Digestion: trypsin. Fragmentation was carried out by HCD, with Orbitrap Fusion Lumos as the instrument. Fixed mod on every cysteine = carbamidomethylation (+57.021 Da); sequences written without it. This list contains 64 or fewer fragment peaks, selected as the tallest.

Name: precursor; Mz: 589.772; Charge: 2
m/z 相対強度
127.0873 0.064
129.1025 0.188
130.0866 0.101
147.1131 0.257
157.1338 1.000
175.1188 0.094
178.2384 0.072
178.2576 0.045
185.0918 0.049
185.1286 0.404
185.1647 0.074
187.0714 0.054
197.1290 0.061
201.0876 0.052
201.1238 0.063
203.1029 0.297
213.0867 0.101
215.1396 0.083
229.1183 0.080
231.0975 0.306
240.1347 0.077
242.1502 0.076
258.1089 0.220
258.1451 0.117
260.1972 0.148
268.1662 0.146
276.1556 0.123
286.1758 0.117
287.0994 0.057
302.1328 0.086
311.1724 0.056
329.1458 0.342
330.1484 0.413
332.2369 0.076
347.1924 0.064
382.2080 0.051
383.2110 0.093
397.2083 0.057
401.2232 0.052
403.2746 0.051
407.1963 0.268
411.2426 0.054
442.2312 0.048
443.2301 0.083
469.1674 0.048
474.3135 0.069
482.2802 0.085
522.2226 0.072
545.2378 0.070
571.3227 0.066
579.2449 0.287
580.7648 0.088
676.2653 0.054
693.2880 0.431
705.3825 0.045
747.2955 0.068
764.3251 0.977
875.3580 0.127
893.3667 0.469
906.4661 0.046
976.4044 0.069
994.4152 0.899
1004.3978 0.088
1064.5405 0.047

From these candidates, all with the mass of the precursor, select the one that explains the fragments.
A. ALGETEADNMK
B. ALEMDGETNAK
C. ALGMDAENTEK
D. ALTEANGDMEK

D - ALTEANGDMEK.

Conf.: 99%
Marked peaks:
y1-H2O	129.1025
y1-NH3	130.0866
y1	147.1131
a2	157.1338
b2	185.1286
int LT-H2O	197.1290
int EA	201.0876
int TE-CO	203.1029
int TE-H2O	213.0867
int LT	215.1396
int TE	231.0975
y2-H2O	258.1451
b3-H2O	268.1662
y2	276.1556
b3	286.1758
int NGD	287.0994
int TEA	302.1328
b4-H2O	397.2083
y3	407.1963
y4	522.2226
y5	579.2449
parent-H2O 2+	580.7648
y6-NH3	676.2653
y6	693.2880
y7-NH3	747.2955
y7	764.3251
y8-H2O	875.3580
y8	893.3667
y9-H2O	976.4044
y9	994.4152